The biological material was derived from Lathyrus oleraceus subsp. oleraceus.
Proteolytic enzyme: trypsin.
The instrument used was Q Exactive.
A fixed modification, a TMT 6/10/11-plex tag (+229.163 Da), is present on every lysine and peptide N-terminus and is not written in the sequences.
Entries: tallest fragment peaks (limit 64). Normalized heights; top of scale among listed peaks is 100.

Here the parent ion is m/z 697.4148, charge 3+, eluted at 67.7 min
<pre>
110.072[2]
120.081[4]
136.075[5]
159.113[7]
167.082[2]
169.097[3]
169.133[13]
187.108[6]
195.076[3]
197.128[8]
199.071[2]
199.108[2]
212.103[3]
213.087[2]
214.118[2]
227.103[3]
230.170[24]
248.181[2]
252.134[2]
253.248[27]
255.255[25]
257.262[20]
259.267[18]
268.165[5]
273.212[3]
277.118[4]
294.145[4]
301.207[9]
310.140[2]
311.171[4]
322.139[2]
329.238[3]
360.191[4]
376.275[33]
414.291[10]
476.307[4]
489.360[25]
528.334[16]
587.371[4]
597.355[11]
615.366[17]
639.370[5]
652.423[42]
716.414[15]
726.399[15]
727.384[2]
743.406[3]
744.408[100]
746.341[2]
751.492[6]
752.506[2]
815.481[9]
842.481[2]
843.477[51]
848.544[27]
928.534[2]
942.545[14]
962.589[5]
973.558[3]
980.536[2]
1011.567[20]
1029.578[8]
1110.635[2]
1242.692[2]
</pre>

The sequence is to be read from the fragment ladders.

Precursor neutral mass is 2089.223 Da (m/z 697.4148, charge state 3+).

y-ion series, C-terminus onward, starting at 19.018 (water plus a proton):
y1 376.275: +357.257 = K(+229.16)
y2 489.360: +113.085 = L/I
y3 652.423: +163.063 = Y
y4 751.492: +99.069 = V
y5 848.544: +97.052 = P
y6 962.589: +114.045 = N
Spacing between the final y ion and MH+: 1127.64 = an unread stretch

b series read N-terminus first; origin at a proton (1.007):
b1 301.207: +300.200 = A with the terminal +229.16
b2 414.291: +113.084 = L/I
b3 528.334: +114.043 = N
b4 615.366: +87.032 = S
b5 744.408: +129.042 = E
b6 843.477: +99.069 = V
b7 942.545: +99.068 = V
b8 1029.578: +87.033 = S
b10 1242.692: +213.114 = a mass that would fit G + R, or N + V

Across the two ladders, b 1029.578 to the complement of y 962.589: 99.07 = V

For the matched peptide, ALNSEVVSVNPVYLK, the calculated mass is 2089.219 Da. Note that the steps do not separate L from I.

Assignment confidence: 99%
Assignments: 744.408 = b(5), 843.477 = b(6), 652.423 = y(3), 376.275 = y(1), 848.544 = y(5), 489.360 = y(2), 230.170 = intact tag, 1011.567 = b(8)-H2O, 615.366 = b(4), 528.334 = b(3), 716.414 = a(5), 726.399 = b(5)-H2O, 942.545 = b(7), 169.133 = int(PV-CO), 597.355 = b(4)-H2O, 414.291 = b(2), 301.207 = b(1), 815.481 = a(6), 1029.578 = b(8), 197.128 = int(PV), 159.113 = int(VS-CO), 751.492 = y(4), 187.108 = int(VS), 136.075 = immonium Y, 962.589 = y(6), 360.191 = int(PVY), 587.371 = a(4), 311.171 = int(VNP), 212.103 = int(NP), 273.212 = a(1), 169.097 = int(VS-H2O), 214.118 = int(VN), 1242.692 = b(10), 1110.635 = b(9)-H2O, 727.384 = b(5)-NH3